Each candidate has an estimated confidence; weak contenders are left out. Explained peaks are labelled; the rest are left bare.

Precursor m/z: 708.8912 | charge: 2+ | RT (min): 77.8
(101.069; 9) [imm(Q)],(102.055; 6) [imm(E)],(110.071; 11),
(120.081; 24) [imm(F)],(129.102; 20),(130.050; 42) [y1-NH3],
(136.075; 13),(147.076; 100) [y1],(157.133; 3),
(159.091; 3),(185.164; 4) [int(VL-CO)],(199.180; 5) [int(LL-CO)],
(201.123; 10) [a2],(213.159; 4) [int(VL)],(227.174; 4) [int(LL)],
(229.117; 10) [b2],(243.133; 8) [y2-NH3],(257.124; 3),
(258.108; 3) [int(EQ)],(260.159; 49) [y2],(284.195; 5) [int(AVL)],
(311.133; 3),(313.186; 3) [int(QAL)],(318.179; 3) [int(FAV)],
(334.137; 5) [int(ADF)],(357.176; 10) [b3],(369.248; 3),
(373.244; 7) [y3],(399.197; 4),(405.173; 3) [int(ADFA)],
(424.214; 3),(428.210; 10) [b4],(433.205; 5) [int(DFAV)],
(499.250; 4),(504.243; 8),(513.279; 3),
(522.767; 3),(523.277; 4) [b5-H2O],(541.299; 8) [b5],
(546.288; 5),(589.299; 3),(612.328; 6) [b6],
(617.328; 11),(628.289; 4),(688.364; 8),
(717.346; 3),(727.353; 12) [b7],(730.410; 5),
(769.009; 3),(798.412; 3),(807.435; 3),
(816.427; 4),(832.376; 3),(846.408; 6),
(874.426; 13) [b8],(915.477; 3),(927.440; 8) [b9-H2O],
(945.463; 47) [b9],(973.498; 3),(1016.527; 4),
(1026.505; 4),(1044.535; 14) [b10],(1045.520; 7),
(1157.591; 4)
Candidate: VEQALADFAVLLQ
How sure: secure, 99%
Share of listed intensity explained: 72%
Bond coverage: 11 of 12
Protein match: Dipeptidyl peptidase 2 (Dpp7, Q9ET22)

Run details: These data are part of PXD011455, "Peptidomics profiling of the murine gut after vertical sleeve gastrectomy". Organism: Mus musculus. Sample conditions: extract: 80% acetonitrile supernatant, HLB solid phase extraction, reduced and alkylated peptides. The peptides under study were measured in the absence of a protease digestion step. Mass spectrometer used: Q Exactive.